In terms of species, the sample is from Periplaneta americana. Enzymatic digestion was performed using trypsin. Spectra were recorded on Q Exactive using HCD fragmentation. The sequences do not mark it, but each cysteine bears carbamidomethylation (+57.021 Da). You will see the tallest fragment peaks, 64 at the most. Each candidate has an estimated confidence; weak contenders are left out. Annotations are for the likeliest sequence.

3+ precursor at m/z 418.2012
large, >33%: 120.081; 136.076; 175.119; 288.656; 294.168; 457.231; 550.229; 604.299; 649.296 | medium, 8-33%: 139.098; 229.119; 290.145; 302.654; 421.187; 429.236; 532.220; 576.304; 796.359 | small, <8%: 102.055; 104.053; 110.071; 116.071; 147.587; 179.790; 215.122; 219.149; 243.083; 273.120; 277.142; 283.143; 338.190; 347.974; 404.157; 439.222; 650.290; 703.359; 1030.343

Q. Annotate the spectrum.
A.
immonium E: 102.06
immonium M: 104.05
immonium H: 110.07
immonium F: 120.08
immonium Y: 136.08
b2++: 147.59
y1+: 175.12
b3++: 229.12
y2-NH3+: 273.12
b2-NH3+: 277.14
y2+: 290.15
b2+: 294.17
b4++: 302.65
y3-NH3+: 404.16
y3+: 421.19
a3+: 429.24
b3-H2O+: 439.22
b3+: 457.23
y4-H2O+: 532.22
y4+: 550.23
a4+: 576.30
b4+: 604.30
y5+: 649.30
y6+: 796.36

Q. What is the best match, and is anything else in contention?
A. RHYFVEMDR
Match probability: 99%
Other possibilities: none

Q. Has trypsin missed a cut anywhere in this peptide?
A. 1: after R1.

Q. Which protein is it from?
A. Allergen Cr-PI (Q25641), residues 524 to 532 (other genes whose proteins hold it: 6).

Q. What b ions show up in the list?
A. b2, b3 and b4.